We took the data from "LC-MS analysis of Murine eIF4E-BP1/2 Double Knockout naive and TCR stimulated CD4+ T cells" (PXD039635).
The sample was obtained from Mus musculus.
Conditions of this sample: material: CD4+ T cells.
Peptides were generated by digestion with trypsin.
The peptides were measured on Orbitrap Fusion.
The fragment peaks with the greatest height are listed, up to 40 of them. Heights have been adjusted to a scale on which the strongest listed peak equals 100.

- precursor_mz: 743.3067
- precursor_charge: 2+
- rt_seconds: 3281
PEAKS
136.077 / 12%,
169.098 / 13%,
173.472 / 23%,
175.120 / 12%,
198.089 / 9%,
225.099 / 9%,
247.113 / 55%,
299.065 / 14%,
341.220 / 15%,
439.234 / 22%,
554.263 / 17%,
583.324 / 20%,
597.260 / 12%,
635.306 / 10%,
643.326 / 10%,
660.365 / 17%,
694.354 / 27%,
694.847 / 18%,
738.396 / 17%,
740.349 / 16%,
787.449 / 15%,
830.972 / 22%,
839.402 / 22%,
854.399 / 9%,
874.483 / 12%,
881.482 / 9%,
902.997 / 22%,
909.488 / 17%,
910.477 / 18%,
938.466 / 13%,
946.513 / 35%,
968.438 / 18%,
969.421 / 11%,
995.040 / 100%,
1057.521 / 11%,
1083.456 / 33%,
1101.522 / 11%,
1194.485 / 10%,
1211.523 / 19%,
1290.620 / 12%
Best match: C[Carboxymethyl]LQDNNWDYTR
P(correct): 99%
Lower-ranked matches: -
Modifications: carboxymethylation on C1 | Formula: C62H88N18O23S | Monoisotopic mass: 1484.5990 Da | Precursor mass error: -0.1 ppm | Explained intensity: 31% | Bonds covered: 8 of 10 | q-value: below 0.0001 | Protein match: Nuclear RNA export factor 1 (Nxf1, Q99JX7) | Location: 587-597 | Taxon: Mus musculus
Ions assigned: 175.120 -> y1 +R | 439.234 -> y3 +YT | 554.263 -> y4 +D | 740.349 -> y5 +W | 854.399 -> y6 +N | 968.438 -> y7 +N | 1083.456 -> y8 +D | 1211.523 -> y9 +Q | 1194.485 -> y9-NH3 | 597.260 -> y9-H2O++ | 247.113 -> a2 | 136.077 -> Y immonium